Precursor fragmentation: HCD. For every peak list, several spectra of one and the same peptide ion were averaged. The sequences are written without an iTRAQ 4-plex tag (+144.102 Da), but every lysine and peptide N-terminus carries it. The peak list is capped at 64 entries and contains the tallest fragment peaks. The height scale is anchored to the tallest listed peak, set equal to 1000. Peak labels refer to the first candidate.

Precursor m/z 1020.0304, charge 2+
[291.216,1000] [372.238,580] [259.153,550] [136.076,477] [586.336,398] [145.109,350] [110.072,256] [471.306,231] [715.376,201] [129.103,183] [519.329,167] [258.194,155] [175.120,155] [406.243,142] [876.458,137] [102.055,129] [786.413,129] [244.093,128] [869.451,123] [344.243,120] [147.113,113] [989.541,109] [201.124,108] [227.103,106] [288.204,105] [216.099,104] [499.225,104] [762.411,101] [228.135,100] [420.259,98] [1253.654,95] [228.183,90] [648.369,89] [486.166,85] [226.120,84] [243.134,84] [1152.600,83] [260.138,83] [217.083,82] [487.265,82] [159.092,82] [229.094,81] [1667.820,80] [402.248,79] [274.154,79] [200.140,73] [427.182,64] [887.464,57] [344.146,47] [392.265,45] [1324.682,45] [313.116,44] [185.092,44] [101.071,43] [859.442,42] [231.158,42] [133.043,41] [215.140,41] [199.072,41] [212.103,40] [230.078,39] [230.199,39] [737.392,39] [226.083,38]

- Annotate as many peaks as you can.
  291.216  y1 +K
406.243  y2 +D
519.329  y3 +L
648.369  y4 +E
762.411  y5 +N
876.458  y6 +N
989.541  y7 +L
1152.600  y8 +Y
1253.654  y9 +T
1324.682  y10 +A
1667.820  y13 +VDE
259.153  b1 +N
372.238  b2 +I
471.306  b3 +V
586.336  b4 +D
715.376  b5 +E
786.413  b6 +A
887.464  b7 +T
869.451  b7-H2O
231.158  a1
344.243  a2
200.140  int LN-CO
215.140  int EL-CO
216.099  int NE-CO
226.083  int NE-H2O
228.135  int LN
229.094  int NN
243.134  int EL
244.093  int NE
344.146  int VDE
102.055  imm(E)
136.076  imm(Y)
145.109  tag ion

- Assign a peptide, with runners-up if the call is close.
  NIVDEATYLNNELDK (firm, 99%)

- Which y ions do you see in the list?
  y1, y2, y3, y4, y5, y6, y7, y8, y9, y10 and y13.

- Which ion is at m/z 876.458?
  Ion: y6. m/z: 876.458. Corresponds to the last 6 residues (NNELDK), charge 1+.